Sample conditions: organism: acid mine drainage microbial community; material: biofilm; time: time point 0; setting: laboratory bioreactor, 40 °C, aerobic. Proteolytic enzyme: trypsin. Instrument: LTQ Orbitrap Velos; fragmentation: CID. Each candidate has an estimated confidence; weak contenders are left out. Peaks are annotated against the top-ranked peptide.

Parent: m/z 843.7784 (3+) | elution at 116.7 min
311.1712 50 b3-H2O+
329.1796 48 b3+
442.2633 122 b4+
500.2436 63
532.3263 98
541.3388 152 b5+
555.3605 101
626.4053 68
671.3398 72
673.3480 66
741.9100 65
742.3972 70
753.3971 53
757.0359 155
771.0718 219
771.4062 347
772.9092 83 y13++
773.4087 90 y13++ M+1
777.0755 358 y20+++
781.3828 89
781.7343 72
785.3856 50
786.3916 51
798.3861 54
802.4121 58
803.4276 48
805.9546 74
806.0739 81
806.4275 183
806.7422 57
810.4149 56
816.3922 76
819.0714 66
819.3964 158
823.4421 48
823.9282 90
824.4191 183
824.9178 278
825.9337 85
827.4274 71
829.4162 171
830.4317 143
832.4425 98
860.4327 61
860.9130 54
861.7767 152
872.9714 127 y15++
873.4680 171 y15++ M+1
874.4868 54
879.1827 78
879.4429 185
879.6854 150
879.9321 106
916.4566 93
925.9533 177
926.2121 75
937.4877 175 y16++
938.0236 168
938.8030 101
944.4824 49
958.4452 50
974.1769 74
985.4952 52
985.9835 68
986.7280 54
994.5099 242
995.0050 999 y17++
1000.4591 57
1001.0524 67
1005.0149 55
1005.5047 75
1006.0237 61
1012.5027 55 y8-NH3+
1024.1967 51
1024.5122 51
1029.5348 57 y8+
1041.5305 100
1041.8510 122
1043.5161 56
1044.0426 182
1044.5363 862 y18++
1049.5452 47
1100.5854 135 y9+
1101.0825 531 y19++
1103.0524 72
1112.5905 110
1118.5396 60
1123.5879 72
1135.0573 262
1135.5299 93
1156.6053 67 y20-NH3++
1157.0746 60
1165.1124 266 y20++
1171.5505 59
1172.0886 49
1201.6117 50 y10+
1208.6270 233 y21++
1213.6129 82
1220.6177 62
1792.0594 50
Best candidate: ISQLVN[+0.9840]ESLMLVTAPFSSHWLR
Estimated probability: 98%
Modified residues: deamidation on N6; Elemental formula: C115H181N29O33S; Monoisotopic mass: 2528.3097 Da; Share of listed intensity explained: 38%; Bond coverage: 11 of 21; Stretches of unproven order: S8-L9, M10-V12, P15-R22